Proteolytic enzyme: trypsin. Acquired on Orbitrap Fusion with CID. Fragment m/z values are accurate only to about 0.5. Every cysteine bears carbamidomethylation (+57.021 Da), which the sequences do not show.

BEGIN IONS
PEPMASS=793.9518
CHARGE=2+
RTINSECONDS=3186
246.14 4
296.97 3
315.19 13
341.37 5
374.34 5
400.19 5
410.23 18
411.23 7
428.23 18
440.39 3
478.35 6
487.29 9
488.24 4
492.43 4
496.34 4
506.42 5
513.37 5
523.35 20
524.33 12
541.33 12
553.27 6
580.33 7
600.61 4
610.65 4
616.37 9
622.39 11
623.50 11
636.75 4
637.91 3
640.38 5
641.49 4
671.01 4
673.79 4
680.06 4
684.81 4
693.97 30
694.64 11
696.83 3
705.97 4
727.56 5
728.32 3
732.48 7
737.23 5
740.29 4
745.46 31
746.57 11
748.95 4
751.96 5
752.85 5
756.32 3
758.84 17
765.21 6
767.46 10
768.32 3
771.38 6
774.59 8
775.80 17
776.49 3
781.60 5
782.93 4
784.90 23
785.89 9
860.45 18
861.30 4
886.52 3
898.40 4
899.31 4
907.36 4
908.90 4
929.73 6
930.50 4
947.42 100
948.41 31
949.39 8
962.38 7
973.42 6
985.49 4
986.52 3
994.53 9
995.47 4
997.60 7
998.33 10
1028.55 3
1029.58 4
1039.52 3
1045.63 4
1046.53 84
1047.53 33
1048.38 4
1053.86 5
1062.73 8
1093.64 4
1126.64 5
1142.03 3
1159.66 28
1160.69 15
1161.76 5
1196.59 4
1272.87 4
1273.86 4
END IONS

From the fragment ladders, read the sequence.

With m/z 793.9518 and charge 2+, the precursor has a neutral mass of 1585.889 Da.

Series: y; read from: C-terminus; start: water plus a proton (19.018):
y2 246.14: +227.12 = perhaps A + R, or K/Q + V, or L/I + N (order unknown)
y3 374.34: +128.20 = K/Q
y4 487.29: +112.95 = L/I
y5 616.37: +129.08 = E
y6 745.46: +129.09 = E
y7 860.45: +114.99 = D
y8 947.42: +86.97 = S
y9 1046.53: +99.11 = V
y10 1159.66: +113.13 = L/I
From the final y ion to the full peptide (MH+): 427.24 = an open gap

b ions read from the N-terminal end; the starting point is a proton (1.007):
b? 315.19: +314.18 = perhaps K/Q + W (order unknown)
b? 428.23: +113.04 = L/I
b? 541.33: +113.10 = L/I
b? 640.38: +99.05 = V

Reading, N- to C-terminus: <314.18>LLVSDEEL(K/Q)<227.12> (unresolved stretches are given as masses). L = Leu or Ile.

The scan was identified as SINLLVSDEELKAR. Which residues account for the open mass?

314.18: SIN, 314.159 by calculation
227.12: AR, 227.138 by calculation
Calculated mass 1585.868 Da; observed 1585.889 Da.

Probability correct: 99%
Fragment ions: y(2) (246.14), b(3) (315.19), y(3) (374.34), a(4) (400.19), b(4)-18 (410.23), b(4) (428.23), y(4) (487.29), a(5) (513.37), b(5)-18 (523.35), b(5) (541.33), y(5) (616.37), b(6)-18 (622.39), b(6) (640.38), y(12)^2+ (693.97), y(6) (745.46), y(6) isotope (746.57), precursor-18^2+ (784.90), y(7) (860.45), y(7) isotope (861.30), y(8) (947.42), y(8) isotope (948.41), y(9)-18 (1028.55), y(9)-17 (1029.58), y(9) (1046.53), y(9) isotope (1047.53), y(10) (1159.66), y(10) isotope (1160.69), b(11)-17 (1196.59)